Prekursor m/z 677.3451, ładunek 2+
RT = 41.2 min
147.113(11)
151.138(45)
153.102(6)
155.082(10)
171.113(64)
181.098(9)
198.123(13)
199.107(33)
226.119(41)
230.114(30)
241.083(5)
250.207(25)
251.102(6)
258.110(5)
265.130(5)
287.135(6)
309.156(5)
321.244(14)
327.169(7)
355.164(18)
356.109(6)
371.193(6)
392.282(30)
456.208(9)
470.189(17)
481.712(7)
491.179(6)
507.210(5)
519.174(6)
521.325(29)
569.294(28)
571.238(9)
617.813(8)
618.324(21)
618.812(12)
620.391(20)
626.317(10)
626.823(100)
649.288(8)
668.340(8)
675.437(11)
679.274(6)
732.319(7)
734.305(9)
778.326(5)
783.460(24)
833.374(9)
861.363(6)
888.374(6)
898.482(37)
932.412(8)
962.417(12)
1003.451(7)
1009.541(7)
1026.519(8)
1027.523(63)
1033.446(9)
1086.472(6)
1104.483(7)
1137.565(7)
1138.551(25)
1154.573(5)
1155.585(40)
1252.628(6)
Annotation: y1+ at 151.138 | y2+ at 250.207 | y3+ at 321.244 | y4+ at 392.282 | y5+ at 521.325 | y6+ at 620.391 | y7+ at 783.460 | y8+ at 898.482 | y9+ at 1027.523 | y10+ at 1155.585 | y11+ at 1252.628 | y11++ at 626.823 | b2+ at 199.107 | b3+ at 327.169 | b4+ at 456.208 | b5+ at 571.238 | b6+ at 734.305 | b7+ at 833.374 | b8+ at 962.417 | b9+ at 1033.446 | b10+ at 1104.483 | y10-H2O+ at 1137.565 | y10-NH3+ at 1138.551 | y10-H2O++ at 569.294 | y11-H2O++ at 617.813 | b2-H2O+ at 181.098 | b3-H2O+ at 309.156 | b10-H2O+ at 1086.472 | a2+ at 171.113 | prec-H2O++ at 668.340 | internal-PQ-CO at 198.123 | internal-PQ at 226.119 | internal-QE-CO at 230.114 | internal-QE at 258.110 | internal-PQE at 355.164 | internal-VEAA at 371.193 | internal-PQED at 470.189 | internal-EDYV at 507.210 | internal-PQEDYV at 732.319
Proposed peptide: TPQEDYVEAAVK[Label:2H(4)]
Certainty: 99%
Modified residues: a SILAC label on K12 | Elemental formula: C59H88[2H]4N14O22 | Monoisotopic mass: 1352.6762 Da | Explained intensity: 81% | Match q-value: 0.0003 | From protein: Pre-mRNA-splicing factor ATP-dependent RNA helicase PRP16 (DHX38, Q92620) | Position in protein: 718-729 | Residues whose order the peaks leave open: none

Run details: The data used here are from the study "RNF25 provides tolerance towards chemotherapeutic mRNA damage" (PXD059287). Organism: Homo sapiens. Experimental condition: strain: HAP1; material: cells; dose: 5 µM; time: 4 hours; extract: diGly (ubiquitin remnant) peptide enrichment. For digestion, trypsin was used. The instrument in this experiment was Q Exactive Plus; ions were fragmented by HCD.